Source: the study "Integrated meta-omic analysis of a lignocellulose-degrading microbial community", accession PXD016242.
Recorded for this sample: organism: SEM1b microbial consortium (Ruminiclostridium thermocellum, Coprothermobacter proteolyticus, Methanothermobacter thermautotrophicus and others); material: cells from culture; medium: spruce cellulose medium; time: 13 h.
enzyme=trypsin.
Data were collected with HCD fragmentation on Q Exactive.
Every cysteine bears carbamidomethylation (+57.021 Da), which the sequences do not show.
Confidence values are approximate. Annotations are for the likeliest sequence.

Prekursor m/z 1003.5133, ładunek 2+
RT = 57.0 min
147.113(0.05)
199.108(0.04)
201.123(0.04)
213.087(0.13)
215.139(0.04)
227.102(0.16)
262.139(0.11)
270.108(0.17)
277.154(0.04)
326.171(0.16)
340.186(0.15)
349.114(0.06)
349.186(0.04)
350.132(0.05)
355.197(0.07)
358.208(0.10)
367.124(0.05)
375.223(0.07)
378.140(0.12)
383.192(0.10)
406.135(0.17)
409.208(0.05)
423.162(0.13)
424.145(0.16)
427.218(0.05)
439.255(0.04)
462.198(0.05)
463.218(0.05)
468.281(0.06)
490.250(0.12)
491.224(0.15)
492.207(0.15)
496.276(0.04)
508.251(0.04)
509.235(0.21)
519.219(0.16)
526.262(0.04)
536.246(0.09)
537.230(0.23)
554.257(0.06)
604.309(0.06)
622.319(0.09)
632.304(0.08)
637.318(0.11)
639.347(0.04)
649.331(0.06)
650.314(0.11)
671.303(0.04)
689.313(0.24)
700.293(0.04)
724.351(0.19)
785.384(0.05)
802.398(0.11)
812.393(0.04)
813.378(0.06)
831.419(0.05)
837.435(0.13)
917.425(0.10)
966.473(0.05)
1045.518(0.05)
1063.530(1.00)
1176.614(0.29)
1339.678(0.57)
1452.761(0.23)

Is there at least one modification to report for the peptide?
Nope.

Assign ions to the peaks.
147.11 -> y1 +K, 262.14 -> y2 +D, 375.22 -> y3 +I, 490.25 -> y4 +D, 637.32 -> y5 +F, 724.35 -> y6 +S, 837.44 -> y7 +L, 966.47 -> y8 +E, 1063.53 -> y9 +P, 1176.61 -> y10 +L, 1339.68 -> y11 +Y, 1452.76 -> y12 +I, 554.26 -> b6, 1045.52 -> y9-H2O, 423.16 -> b5-H2O, 424.15 -> b5-NH3, 536.25 -> b6-H2O, 537.23 -> b6-NH3, 649.33 -> b7-H2O, 650.31 -> b7-NH3, 812.39 -> b8-H2O, 813.38 -> b8-NH3, 526.26 -> a6, 199.11 -> int. PE-CO, 201.12 -> int. LS, 213.09 -> int. PD, 227.10 -> int. PE, 270.11 -> int. GPD, 277.15 -> int. IY, 326.17 -> int. PDL, 340.19 -> int. LPE, 350.13 -> int. SFD, 383.19 -> int. GPDL, 427.22 -> int. PELS, 439.26 -> int. PDLI, 463.22 -> int. LSFD, 689.31 -> int. PELSFD

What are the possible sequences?
  GNGPDLIYLPELSFDIDK, probability 99%

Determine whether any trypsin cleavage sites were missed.
Count: 0.

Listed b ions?
b6.

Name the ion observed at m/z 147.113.
m/z 147.113, ion y1, the last residue (K), charge 1+.